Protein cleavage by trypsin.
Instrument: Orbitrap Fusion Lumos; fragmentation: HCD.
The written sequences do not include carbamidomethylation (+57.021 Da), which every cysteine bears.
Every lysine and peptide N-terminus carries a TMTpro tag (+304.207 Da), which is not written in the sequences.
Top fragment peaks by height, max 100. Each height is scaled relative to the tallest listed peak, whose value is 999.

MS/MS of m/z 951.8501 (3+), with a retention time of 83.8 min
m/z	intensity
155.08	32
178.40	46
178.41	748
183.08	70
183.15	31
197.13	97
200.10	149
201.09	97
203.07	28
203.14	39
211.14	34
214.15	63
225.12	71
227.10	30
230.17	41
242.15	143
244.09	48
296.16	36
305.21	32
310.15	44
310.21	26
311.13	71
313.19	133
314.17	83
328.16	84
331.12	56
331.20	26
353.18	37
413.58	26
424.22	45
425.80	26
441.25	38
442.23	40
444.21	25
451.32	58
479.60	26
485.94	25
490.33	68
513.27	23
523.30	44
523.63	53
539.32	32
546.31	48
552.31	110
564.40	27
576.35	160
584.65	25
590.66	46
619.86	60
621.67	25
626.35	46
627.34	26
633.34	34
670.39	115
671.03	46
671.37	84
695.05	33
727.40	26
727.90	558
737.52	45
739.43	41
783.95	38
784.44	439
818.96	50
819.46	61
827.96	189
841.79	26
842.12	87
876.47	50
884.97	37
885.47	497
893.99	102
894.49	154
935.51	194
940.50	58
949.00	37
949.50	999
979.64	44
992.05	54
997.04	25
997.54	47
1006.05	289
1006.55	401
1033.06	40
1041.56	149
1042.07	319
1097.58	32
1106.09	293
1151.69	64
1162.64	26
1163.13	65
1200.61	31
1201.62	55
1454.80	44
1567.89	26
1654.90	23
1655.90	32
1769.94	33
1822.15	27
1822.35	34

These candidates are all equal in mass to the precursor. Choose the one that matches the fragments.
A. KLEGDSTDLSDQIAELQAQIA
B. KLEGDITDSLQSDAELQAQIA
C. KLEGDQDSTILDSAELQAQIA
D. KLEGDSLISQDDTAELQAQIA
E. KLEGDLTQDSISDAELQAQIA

A - KLEGDSTDLSDQIAELQAQIA.

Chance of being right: 98%
Peak labels: internal AE-H2O at 183.08; internal QA at 200.10; internal AE at 201.09; internal DS at 203.07; y2+ at 203.14; internal QI-CO at 214.15; internal QI at 242.15; internal DQ at 244.09; cleaved tag at 305.21; y3-H2O+ at 313.19; y3-NH3+ at 314.17; internal QAQ at 328.16; internal SDQ at 331.12; y3+ at 331.20; b2++ at 425.80; internal LQAQ at 441.25; internal QIAE at 442.23; internal LSDQ at 444.21; b3++ at 490.33; y5-NH3+ at 513.27; b5++ at 576.35; b6++ at 619.86; y6-NH3+ at 626.35; b7++ at 670.39; b8++ at 727.90; b1+ at 737.52; b9++ at 784.44; b10-H2O++ at 818.96; b10-NH3++ at 819.46; b10++ at 827.96; b11-H2O++ at 876.47; b11++ at 885.47; b12-H2O++ at 940.50; b12++ at 949.50; b3+ at 979.64; b13-H2O++ at 997.04; b13-NH3++ at 997.54; b13++ at 1006.05; b13++ iso1 at 1006.55; b14-NH3++ at 1033.06; b14++ at 1041.56; b14++ iso1 at 1042.07; b15-NH3++ at 1097.58; b15++ at 1106.09; b5+ at 1151.69; b16++ at 1162.64; b8+ at 1454.80; b9+ at 1567.89; b11+ at 1769.94